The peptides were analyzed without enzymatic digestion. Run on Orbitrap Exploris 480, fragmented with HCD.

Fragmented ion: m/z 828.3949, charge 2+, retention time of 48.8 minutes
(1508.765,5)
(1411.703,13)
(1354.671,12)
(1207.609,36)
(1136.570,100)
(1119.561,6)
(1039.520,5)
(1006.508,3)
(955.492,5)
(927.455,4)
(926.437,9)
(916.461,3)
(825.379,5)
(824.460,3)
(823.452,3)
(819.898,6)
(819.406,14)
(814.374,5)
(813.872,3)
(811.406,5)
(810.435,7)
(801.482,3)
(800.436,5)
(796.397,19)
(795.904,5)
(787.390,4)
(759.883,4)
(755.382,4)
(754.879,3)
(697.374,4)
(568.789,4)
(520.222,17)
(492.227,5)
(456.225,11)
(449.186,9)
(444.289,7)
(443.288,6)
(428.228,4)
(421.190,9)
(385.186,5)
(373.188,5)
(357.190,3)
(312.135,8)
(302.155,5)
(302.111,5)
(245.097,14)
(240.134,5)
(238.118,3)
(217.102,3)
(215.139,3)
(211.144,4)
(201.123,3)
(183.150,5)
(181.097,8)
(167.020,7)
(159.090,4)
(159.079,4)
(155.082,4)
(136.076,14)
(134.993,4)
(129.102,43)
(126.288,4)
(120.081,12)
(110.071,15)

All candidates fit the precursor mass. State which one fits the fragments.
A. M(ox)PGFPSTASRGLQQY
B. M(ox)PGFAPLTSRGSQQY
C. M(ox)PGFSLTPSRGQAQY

Answer B: M(ox)PGFAPLTSRGSQQY. b and y ions that find a matching peak: 8 for A, 14 for B and 8 for C.

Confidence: 0.99
Interpreted peaks: 120.081 imm. F, 136.076 imm. Y, 155.082 int(PG), 181.097 b2-CH4SO, 183.150 int(PL-CO), 211.144 int(PL), 215.139 int(LT), 217.102 a2, 238.118 b3-CH4SO, 245.097 b2, 302.111 b3, 373.188 int(PGFA), 385.186 b4-CH4SO, 421.190 a4, 449.186 b4, 456.225 b5-CH4SO, 492.227 a5, 520.222 b5, 568.789 y10++, 754.879 y14++, 755.382 y14++ isotope, 796.397 parent-CH4SO++, 819.406 parent-H2O++, 819.898 parent-NH3++, 825.379 y7, 926.437 y8, 1039.520 y9, 1119.561 y10-NH3, 1136.570 y10, 1207.609 y11, 1354.671 y12, 1411.703 y13, 1508.765 y14